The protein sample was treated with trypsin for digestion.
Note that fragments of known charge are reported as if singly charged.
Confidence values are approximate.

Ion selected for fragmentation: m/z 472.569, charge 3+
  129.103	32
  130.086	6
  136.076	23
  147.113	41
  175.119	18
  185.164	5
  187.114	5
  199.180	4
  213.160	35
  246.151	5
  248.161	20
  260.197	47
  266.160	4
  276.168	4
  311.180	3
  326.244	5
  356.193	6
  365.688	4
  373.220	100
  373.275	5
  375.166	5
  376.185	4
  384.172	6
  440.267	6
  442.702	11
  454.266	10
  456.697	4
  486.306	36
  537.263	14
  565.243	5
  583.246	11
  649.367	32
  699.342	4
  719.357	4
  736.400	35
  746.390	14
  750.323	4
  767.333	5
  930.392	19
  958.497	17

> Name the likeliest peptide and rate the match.
HKDDSPSYLPTR 0.99

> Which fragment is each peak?
y1 175.119; y2 276.168; y3 373.220; y3²⁺ 187.114; y4 486.306; y5 649.367; y6 736.400; b2 266.160; b5 583.246; b7 767.333; b7²⁺ 384.172; b8 930.392; y3-NH3 356.193; b5-H2O 565.243; b7-H2O²⁺ 375.166; b8-H2O²⁺ 456.697; Y immonium 136.076

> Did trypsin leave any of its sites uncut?
Missed cleavage count: 1; located after K2.